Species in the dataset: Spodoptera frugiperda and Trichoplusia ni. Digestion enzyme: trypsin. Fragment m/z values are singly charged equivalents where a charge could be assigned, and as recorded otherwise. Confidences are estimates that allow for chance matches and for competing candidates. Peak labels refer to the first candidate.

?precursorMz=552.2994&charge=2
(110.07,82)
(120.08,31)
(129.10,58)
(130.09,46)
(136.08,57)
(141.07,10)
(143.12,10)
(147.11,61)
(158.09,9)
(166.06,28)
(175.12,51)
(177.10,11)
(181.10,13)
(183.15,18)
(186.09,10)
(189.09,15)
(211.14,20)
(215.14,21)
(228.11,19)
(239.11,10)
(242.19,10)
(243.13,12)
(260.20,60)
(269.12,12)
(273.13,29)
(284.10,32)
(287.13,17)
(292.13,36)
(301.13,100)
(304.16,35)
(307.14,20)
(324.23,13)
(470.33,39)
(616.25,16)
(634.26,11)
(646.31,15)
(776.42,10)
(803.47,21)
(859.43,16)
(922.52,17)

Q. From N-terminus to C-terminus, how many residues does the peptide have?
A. 9 residues.

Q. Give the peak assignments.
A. y1 at 147.11, y2 at 260.20, y4 at 470.33, y7 at 803.47, b2 at 301.13, b5 at 634.26, y1-H2O at 129.10, y1-NH3 at 130.09, y2-H2O at 242.19, y8-H2O at 922.52, b5-H2O at 616.25, a2 at 273.13, PI-CO internal at 183.15, PI internal at 211.14, HT internal at 239.11, PIL internal at 324.23, Imm-H at 110.07, Imm-Y at 136.08

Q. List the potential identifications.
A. {"YHTTMPILK": "99%"}

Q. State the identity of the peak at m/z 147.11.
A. The identity of the m/z 147.11 peak is y1: the last residue (K), charge 1+.

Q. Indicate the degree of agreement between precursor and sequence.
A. Computed m/z 552.2995, giving -0.2 ppm error.